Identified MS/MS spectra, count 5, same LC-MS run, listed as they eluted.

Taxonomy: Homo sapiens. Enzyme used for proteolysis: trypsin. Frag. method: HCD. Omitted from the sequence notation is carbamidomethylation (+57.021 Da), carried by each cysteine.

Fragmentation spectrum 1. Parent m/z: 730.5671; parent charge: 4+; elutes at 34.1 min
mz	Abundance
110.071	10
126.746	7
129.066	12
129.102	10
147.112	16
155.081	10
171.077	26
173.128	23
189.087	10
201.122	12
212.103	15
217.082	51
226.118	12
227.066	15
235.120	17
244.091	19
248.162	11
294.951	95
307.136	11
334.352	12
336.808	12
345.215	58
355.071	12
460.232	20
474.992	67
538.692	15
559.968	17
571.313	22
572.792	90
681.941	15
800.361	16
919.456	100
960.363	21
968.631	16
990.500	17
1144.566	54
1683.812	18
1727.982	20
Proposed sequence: TDSGMHAMEDQESLENPGAPHNPEPTK (prob. 90%)
Modifications: none
Ions assigned: 110.071 (Imm-H), 129.066 (int GA), 129.102 (y1-H2O), 147.112 (y1), 155.081 (int PG), 173.128 (int SL-CO), 189.087 (a2), 201.122 (int SL), 212.103 (int NP), 217.082 (b2), 226.118 (int PGA), 235.120 (int PH), 244.091 (int DQ), 248.162 (y2), 345.215 (y3), 460.232 (y8^2+), 571.313 (y5), 572.792 (y11^2+), 919.456 (y8), 960.363 (b9), 990.500 (y9), 1144.566 (y11)

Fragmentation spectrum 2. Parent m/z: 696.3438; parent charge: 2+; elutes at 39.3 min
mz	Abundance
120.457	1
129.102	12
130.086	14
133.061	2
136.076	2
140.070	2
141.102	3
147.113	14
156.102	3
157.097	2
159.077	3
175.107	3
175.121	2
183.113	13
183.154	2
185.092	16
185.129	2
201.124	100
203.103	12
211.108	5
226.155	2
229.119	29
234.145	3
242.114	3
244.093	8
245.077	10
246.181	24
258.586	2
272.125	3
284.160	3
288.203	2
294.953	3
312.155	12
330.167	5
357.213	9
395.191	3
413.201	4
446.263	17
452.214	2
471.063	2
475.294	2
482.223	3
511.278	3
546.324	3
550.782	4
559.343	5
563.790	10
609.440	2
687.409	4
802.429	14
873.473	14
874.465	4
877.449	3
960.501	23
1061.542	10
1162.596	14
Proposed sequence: DITTSADQIAEVK picked at isotope +1 (prob. 90%)
Modifications: none
Ions assigned: 129.102 (y1-H2O), 130.086 (y1-NH3), 147.113 (y1), 159.077 (int SA), 175.107 (int TT-CO), 185.092 (int TT-H2O), 185.129 (int IA), 201.124 (a2), 203.103 (int TT), 211.108 (b2-H2O), 229.119 (b2), 244.093 (int DQ), 246.181 (y2), 312.155 (b3-H2O), 330.167 (b3), 357.213 (y3-H2O), 413.201 (b4-H2O), 446.263 (y4), 559.343 (y5), 687.409 (y6), 802.429 (y7), 873.473 (y8), 960.501 (y9), 1061.542 (y10), 1162.596 (y11)

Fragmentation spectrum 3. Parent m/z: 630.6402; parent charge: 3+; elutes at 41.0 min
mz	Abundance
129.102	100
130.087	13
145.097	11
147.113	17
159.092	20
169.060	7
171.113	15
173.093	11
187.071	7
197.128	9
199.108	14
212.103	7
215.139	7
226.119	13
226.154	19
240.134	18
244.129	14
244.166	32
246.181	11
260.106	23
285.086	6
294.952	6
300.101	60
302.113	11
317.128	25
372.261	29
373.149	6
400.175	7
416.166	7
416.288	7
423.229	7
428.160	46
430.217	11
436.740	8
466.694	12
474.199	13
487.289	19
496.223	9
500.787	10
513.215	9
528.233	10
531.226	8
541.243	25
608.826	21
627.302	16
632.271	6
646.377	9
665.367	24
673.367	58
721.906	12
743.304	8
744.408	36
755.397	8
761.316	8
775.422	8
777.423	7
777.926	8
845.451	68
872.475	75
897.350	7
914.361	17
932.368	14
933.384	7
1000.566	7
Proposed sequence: TPNSMTENGLTAWDKPK (prob. 99%)
Modifications: none
Ions assigned: 129.102 (y1-H2O), 130.087 (y1-NH3), 147.113 (y1), 159.092 (Imm-W), 171.113 (a2), 199.108 (b2), 226.154 (y2-H2O), 244.166 (y2), 372.261 (y3), 373.149 (int AWD), 423.229 (y7^2+), 474.199 (int TAWD), 487.289 (y4), 513.215 (b5-H2O), 531.226 (b5), 632.271 (b6), 673.367 (y5), 743.304 (b7-H2O), 744.408 (y6), 761.316 (b7), 845.451 (y7), 914.361 (b9-H2O)

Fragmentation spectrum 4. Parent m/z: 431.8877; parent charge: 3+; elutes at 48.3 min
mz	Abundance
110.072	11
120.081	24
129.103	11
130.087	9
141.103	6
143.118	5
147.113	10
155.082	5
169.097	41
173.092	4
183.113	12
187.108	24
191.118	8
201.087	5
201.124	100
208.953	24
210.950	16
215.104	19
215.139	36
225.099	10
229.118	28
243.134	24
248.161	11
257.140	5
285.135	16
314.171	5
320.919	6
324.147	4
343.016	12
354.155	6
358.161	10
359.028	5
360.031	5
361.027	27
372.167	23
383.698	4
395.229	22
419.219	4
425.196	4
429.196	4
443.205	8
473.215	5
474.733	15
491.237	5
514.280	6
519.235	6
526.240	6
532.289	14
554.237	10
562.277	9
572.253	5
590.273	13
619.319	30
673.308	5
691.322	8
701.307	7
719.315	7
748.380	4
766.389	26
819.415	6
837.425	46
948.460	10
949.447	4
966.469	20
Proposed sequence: VDLEAFSHFTK (prob. 99%)
Modifications: none
Ions assigned: 110.072 (Imm-H), 120.081 (Imm-F), 129.103 (y1-H2O), 130.087 (y1-NH3), 147.113 (y1), 187.108 (a2), 215.104 (b2), 248.161 (y2), 314.171 (int LEA), 354.155 (int FSH-H2O), 358.161 (int DLE), 372.167 (int FSH), 383.698 (y6^2+), 395.229 (y3), 419.219 (y7^2+), 429.196 (int DLEA), 443.205 (int AFSH), 473.215 (int SHFT), 474.733 (y8-H2O^2+), 514.280 (y4-H2O), 519.235 (int FSHF), 532.289 (y4), 619.319 (y5), 748.380 (y6-H2O), 766.389 (y6), 819.415 (y7-H2O), 837.425 (y7), 948.460 (y8-H2O), 949.447 (y8-NH3), 966.469 (y8)

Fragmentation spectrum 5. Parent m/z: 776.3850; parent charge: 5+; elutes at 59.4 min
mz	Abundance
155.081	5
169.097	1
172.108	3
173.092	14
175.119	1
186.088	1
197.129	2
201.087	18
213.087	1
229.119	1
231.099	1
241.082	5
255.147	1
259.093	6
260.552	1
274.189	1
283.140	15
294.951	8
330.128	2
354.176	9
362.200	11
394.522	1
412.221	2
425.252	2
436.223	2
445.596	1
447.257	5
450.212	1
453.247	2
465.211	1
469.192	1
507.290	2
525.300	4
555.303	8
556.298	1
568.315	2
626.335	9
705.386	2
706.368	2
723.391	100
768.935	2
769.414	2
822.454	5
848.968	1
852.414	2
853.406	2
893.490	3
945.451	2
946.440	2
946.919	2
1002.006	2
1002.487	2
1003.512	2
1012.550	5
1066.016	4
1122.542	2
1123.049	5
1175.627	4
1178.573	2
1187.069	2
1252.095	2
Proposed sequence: AEEELDAEVLEVFHPTHEWQALQPGQAVPAGSHVR picked at isotope +1 (prob. 90%)
Modifications: none
Ions assigned: 155.081 (int PG), 169.097 (int PA), 173.092 (a2), 175.119 (y1), 186.088 (int GQ), 197.129 (int VP), 201.087 (b2), 229.119 (int LD), 231.099 (int EE-CO), 241.082 (int EE-H2O), 259.093 (int EE), 274.189 (y2), 283.140 (int QPG), 330.128 (b3), 354.176 (int PGQA), 362.200 (y7^2+), 447.257 (y9^2+), 450.212 (int PAGSH), 453.247 (int PGQAV), 465.211 (int PTHE), 555.303 (y5), 626.335 (y6), 705.386 (y7-H2O), 706.368 (y7-NH3), 723.391 (y7), 822.454 (y8), 893.490 (y9), 1175.627 (y12)